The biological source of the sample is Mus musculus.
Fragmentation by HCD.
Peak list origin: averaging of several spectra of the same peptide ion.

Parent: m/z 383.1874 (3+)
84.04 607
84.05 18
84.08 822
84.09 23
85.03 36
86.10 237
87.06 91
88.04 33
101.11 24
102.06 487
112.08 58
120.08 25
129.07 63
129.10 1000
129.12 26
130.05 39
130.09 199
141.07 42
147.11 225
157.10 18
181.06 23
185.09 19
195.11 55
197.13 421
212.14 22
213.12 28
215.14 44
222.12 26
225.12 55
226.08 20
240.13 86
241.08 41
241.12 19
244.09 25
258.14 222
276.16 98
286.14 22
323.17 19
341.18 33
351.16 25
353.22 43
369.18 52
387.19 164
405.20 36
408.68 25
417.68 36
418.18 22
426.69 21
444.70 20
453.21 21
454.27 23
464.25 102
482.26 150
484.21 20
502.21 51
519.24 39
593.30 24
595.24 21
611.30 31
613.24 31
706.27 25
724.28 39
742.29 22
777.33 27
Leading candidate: ELKEENEEK
P(correct): 0.99
Alternative assignments: none close
PTMs: none; Matched intensity: 73%; Cleavages seen: 6 of 8; Protein: Rho-associated protein kinase 2 (Rock2, P70336); Position in protein: 882-890; Protein's organism: Mus musculus
Peak labels: 84.04 (E-H2O immonium), 84.08 (K-NH3 immonium), 86.10 (L/I immonium), 87.06 (N immonium), 101.11 (K immonium), 102.06 (a1+), 129.10 (y1-H2O+), 130.09 (y1-NH3+), 147.11 (y1+), 215.14 (a2+), 225.12 (b2-H2O+), 258.14 (y2-H2O+), 276.16 (y2+), 353.22 (b3-H2O+), 387.19 (y3-H2O+), 405.20 (y3+), 444.70 (y7-NH3++), 453.21 (y7++), 482.26 (b4-H2O+), 502.21 (y4-NH3+), 519.24 (y4+), 611.30 (b5-H2O+), 777.33 (y6+)